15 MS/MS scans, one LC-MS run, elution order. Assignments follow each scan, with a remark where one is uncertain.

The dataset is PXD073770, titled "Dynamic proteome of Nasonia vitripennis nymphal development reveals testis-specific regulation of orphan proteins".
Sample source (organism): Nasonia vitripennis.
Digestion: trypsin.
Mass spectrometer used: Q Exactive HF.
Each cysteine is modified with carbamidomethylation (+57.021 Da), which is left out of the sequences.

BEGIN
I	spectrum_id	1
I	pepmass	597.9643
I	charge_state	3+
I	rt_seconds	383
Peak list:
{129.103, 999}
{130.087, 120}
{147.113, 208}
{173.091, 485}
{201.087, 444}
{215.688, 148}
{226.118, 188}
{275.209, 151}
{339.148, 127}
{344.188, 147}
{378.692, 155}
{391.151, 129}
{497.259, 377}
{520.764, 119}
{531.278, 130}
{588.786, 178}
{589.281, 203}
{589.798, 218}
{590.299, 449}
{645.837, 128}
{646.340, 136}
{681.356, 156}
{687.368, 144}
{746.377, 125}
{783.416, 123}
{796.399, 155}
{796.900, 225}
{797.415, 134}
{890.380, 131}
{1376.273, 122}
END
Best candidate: unassigned
Measured neutral mass: 1790.871 Da

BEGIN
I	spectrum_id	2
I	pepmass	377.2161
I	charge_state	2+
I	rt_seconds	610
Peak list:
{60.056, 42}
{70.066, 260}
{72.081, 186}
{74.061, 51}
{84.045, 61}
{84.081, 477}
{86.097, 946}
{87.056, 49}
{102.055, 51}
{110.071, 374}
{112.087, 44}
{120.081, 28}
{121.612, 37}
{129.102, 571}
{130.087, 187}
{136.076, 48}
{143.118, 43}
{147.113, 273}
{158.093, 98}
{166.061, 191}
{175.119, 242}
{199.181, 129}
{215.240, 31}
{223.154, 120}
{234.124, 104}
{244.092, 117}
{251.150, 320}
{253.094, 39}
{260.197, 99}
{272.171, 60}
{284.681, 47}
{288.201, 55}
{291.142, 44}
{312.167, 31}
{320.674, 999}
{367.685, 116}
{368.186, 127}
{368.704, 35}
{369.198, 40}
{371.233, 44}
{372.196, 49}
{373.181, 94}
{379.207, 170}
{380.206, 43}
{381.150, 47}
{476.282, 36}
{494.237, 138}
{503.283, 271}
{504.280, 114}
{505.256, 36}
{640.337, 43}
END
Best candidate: no peptide assigned
Measured neutral mass: 752.418 Da

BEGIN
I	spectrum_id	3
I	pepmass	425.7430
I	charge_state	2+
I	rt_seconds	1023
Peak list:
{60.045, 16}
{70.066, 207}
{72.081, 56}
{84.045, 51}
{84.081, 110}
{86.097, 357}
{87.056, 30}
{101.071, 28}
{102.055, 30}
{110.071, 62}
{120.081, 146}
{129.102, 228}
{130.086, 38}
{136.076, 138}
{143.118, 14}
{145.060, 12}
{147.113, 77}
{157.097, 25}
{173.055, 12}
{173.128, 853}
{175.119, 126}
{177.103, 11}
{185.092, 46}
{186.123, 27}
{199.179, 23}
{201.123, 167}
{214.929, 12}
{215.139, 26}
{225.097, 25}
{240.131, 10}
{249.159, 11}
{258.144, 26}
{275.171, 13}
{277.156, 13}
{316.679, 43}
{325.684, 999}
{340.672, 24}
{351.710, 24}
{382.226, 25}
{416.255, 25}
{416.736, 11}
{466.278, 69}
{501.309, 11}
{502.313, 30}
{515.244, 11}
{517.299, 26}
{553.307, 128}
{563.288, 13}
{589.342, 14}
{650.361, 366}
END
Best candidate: SLPSYKR (prob. 0.70)
Measured neutral mass: 849.471 Da
Peak annotations:
175.119  y1
466.278  y3
553.307  y4
277.156  y4^2+
650.361  y5
325.684  y5^2+
382.226  y6^2+
201.123  b2
316.679  y5-18^2+
60.045  a1
173.128  a2
416.736  parent-18^2+
157.097  PS-28 internal
185.092  PS internal
70.066  immonium P
84.081  immonium K-17
86.097  immonium L/I
136.076  immonium Y

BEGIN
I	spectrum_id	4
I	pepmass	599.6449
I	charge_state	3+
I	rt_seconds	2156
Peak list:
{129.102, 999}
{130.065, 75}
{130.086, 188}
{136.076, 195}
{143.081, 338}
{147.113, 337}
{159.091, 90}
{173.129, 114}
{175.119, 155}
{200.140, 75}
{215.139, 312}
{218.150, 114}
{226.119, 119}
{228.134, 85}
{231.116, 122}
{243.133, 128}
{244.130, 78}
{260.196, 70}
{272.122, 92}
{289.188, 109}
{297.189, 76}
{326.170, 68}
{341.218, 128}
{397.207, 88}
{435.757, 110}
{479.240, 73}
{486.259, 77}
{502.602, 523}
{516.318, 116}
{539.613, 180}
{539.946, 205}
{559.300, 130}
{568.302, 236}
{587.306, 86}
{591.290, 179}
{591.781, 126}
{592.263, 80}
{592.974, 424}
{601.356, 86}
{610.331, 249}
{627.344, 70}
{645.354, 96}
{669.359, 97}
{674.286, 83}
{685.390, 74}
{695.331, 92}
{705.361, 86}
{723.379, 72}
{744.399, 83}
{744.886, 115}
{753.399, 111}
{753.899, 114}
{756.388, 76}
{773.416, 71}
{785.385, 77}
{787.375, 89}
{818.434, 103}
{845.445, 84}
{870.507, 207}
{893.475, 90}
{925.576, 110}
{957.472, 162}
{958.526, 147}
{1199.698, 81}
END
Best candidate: not identified
Measured neutral mass: 1795.913 Da

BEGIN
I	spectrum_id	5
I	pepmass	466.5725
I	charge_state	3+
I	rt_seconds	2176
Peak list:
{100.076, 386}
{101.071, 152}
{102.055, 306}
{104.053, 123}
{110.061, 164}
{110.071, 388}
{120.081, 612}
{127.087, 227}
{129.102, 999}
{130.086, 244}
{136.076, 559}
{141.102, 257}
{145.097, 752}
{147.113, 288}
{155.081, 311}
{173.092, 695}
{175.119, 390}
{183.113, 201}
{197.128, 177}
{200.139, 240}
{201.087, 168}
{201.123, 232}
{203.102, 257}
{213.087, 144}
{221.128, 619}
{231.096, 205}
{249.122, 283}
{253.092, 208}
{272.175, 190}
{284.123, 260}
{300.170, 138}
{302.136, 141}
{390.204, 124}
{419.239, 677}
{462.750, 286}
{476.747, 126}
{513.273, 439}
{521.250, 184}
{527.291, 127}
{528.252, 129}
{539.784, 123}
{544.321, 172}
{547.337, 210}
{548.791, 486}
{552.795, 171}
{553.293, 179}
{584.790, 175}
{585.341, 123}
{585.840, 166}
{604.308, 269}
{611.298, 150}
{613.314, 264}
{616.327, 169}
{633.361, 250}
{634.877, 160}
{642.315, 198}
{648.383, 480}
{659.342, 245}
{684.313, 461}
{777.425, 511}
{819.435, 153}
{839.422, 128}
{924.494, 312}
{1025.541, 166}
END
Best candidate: unidentified
Measured neutral mass: 1396.696 Da

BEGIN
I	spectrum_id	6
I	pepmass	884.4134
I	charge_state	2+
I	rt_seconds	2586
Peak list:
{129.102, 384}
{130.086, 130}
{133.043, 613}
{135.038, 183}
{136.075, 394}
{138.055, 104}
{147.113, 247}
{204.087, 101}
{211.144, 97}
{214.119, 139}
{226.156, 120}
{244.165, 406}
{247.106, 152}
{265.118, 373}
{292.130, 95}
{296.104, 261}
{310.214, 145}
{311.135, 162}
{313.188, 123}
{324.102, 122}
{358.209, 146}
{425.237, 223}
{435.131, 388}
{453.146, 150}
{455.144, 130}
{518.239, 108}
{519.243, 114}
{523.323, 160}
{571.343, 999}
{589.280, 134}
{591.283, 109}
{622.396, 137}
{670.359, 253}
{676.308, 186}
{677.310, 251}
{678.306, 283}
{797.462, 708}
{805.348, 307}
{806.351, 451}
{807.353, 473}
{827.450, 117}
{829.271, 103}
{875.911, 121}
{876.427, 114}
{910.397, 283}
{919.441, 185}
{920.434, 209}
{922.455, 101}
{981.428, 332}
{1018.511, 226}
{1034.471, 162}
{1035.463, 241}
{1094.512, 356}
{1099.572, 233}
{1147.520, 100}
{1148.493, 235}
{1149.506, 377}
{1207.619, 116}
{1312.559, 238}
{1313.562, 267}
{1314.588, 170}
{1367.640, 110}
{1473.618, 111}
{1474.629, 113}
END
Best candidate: unknown
Measured neutral mass: 1766.812 Da

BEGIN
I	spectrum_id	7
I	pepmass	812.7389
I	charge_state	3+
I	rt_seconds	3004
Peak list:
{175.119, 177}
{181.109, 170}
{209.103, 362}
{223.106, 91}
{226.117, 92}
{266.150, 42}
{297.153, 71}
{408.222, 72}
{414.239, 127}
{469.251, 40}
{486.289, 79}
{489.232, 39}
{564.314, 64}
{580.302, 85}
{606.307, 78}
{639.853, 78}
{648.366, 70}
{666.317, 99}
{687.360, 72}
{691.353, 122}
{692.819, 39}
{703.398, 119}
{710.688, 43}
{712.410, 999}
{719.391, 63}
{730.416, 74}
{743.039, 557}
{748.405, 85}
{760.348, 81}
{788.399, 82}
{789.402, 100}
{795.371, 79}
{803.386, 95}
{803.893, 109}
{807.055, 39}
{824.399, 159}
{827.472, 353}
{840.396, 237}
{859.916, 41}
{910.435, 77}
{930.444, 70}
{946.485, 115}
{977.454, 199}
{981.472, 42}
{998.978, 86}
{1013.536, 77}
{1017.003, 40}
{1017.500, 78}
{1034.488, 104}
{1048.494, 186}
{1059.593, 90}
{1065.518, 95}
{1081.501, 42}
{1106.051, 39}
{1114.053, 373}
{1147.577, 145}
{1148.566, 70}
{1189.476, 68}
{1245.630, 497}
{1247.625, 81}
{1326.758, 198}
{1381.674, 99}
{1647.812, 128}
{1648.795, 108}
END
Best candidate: not identified
Measured neutral mass: 2435.195 Da

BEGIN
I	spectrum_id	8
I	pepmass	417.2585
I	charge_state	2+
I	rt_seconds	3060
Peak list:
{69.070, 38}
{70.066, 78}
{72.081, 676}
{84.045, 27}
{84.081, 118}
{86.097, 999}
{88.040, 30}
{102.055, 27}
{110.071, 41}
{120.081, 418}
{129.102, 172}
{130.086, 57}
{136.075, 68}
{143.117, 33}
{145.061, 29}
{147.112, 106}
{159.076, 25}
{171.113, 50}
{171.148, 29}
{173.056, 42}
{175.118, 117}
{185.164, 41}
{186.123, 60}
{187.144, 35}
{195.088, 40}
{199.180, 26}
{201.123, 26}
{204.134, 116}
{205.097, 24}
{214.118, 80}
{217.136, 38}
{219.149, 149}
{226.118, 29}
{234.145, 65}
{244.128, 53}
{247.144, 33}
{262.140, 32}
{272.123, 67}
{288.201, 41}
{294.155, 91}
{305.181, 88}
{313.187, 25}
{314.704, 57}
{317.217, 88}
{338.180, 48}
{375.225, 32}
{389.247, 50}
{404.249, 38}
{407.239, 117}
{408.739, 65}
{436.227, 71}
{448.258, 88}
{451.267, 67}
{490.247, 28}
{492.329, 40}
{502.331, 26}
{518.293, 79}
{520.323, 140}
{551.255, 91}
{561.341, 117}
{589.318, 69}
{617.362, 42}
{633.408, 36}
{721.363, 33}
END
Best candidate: no peptide assigned
Measured neutral mass: 832.502 Da

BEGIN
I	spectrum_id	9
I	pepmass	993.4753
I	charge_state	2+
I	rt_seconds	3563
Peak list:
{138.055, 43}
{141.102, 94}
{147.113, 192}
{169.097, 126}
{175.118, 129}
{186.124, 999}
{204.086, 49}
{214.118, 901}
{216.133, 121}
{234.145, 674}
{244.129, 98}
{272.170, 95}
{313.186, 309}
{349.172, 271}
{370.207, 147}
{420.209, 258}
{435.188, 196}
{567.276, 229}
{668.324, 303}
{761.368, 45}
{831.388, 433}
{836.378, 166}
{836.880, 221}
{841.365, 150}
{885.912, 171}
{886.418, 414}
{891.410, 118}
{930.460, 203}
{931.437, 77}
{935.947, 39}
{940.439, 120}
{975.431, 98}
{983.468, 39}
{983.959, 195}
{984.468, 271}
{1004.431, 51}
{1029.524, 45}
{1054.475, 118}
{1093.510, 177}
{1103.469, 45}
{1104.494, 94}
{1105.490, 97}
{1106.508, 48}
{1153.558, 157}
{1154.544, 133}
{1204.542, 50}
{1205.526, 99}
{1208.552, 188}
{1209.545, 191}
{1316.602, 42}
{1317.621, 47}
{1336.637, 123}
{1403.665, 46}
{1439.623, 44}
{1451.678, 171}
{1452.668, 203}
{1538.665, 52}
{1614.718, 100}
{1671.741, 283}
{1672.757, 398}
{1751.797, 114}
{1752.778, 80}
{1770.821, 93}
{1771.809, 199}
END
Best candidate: none found
Measured neutral mass: 1984.936 Da
Several fragments fit a peptide of similar m/z: NVVGYDKDYVYTFADSK [z=2] - y1 147.113, b2 214.118, y2 234.145, b3 313.186, y3 349.172, b4 370.207, y4 420.209, y5 567.276, y6 668.324, y7 831.388, y8 930.460, b10 1153.558, y10 1208.552, y11 1336.637, y12 1451.678, y15 1770.821

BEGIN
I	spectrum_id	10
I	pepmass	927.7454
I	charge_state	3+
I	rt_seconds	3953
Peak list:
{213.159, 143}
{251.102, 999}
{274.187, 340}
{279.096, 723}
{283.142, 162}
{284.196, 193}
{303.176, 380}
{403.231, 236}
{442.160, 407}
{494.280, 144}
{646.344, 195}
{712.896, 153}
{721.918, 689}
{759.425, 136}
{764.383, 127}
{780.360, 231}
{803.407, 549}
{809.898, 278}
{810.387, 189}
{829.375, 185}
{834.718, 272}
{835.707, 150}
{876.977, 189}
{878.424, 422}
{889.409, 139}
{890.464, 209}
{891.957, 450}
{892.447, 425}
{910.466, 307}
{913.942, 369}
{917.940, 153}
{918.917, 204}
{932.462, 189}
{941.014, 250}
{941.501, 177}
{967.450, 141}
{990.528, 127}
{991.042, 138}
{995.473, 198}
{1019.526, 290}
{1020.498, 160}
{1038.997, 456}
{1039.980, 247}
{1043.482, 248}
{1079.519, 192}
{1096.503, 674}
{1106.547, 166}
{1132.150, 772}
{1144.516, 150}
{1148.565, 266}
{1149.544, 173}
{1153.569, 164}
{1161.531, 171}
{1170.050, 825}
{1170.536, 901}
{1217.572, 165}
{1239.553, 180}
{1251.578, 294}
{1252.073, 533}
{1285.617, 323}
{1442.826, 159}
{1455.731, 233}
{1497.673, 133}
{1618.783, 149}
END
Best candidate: no confident match
Measured neutral mass: 2780.214 Da

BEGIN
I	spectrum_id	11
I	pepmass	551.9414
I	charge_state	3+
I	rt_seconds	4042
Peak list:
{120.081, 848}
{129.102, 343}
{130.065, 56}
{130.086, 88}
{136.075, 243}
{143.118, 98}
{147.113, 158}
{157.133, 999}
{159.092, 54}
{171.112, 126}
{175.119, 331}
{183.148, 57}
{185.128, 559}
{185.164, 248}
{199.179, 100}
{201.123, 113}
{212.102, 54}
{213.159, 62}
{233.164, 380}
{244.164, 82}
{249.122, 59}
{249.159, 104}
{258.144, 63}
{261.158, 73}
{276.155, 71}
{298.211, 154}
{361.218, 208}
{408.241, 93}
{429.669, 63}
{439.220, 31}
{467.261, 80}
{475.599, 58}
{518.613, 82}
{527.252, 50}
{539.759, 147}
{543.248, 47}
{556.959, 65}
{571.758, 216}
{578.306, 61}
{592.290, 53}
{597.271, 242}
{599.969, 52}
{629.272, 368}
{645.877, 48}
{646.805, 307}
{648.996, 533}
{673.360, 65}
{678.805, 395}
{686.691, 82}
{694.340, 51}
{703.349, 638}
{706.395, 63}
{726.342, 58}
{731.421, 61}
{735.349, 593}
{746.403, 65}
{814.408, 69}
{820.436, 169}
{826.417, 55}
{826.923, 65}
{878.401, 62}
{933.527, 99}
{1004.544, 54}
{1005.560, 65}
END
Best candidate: unassigned
Measured neutral mass: 1652.802 Da

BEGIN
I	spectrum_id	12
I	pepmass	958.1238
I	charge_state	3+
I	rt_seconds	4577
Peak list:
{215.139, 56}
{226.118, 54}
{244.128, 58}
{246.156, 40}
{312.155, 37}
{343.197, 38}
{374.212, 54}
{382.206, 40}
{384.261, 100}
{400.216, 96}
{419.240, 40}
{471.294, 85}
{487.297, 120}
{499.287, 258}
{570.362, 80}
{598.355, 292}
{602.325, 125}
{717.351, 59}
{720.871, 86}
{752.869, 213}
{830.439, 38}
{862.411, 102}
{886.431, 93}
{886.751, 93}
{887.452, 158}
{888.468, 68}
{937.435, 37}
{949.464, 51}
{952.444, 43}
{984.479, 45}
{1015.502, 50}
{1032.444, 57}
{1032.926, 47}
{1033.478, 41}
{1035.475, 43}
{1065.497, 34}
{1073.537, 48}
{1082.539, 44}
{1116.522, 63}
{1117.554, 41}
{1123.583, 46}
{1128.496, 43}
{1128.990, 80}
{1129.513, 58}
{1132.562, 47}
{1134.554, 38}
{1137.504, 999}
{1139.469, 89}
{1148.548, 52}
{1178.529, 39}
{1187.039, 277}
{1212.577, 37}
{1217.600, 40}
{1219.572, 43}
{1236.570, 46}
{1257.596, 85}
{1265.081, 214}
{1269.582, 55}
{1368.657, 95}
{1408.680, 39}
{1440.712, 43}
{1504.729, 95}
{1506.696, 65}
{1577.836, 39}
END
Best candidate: TIDSDHKMRHM(ox)ADLQQSVVSDVDTK (prob. 0.30) or TIDSDHKM(ox)RHMADLQQSVVSDVDTK (prob. 0.20)
Too few site-determining ions to place the modification firmly.
Measured neutral mass: 2871.350 Da
Peak annotations, assuming the first:
949.464  y9
717.351  y13^2+
1504.729  y14
752.869  y14^2+
215.139  b2
1219.572  y21-18^2+
312.155  b3-18
952.444  parent-17^3+

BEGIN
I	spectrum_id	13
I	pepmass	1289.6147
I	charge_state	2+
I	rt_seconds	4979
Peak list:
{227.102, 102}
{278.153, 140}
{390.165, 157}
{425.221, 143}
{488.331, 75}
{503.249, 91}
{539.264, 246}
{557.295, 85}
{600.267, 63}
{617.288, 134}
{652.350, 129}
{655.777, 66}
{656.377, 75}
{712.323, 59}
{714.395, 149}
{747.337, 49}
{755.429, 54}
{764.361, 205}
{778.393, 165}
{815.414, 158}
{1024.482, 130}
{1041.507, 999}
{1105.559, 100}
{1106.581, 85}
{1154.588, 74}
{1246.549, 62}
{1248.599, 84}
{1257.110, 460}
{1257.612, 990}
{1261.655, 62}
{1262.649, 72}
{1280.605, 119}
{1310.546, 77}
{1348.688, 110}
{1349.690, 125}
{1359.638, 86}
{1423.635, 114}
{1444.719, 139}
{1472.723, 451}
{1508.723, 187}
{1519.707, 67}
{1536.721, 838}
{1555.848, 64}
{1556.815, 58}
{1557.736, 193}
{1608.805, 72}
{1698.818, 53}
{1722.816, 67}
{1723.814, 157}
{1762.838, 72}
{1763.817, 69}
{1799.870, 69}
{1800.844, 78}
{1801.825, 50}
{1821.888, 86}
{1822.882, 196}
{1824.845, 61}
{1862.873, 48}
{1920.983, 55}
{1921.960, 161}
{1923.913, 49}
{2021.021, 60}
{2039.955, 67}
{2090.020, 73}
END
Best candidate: unassigned
Measured neutral mass: 2577.215 Da

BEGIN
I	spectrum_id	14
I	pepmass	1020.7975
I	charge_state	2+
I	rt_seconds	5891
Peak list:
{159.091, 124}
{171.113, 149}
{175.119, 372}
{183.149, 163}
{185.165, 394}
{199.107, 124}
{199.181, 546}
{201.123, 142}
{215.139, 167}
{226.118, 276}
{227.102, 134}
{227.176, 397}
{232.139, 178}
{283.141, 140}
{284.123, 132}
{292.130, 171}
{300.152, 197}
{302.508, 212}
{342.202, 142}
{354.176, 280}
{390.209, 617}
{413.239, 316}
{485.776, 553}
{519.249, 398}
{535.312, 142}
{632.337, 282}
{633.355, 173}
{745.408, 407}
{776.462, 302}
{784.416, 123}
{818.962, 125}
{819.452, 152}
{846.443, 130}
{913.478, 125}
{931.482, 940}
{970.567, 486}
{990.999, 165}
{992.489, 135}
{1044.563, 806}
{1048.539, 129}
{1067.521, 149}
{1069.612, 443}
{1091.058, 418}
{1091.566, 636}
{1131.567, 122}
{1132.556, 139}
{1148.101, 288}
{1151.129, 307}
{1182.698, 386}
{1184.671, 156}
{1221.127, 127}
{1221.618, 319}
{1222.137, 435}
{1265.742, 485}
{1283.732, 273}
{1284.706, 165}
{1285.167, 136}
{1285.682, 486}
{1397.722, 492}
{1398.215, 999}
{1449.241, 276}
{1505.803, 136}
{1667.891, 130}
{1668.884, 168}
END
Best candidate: unassigned
Measured neutral mass: 2039.580 Da

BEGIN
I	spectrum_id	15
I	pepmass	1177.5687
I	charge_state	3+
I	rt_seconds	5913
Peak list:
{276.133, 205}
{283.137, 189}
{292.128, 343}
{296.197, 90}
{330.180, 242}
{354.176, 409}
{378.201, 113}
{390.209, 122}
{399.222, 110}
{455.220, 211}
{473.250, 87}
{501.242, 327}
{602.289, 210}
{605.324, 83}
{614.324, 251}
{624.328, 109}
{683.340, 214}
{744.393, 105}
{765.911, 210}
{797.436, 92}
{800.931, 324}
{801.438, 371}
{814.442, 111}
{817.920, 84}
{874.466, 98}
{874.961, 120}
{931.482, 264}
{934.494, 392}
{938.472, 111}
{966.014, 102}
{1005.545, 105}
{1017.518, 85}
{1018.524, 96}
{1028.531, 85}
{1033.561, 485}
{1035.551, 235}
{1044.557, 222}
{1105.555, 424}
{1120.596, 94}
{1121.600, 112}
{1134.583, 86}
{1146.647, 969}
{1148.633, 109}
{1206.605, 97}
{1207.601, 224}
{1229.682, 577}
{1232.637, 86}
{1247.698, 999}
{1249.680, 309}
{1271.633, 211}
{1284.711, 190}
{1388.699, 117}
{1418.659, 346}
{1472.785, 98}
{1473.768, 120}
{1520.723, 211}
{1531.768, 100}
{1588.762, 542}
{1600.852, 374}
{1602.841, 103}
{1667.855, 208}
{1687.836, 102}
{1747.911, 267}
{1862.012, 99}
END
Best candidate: none found
Measured neutral mass: 3529.684 Da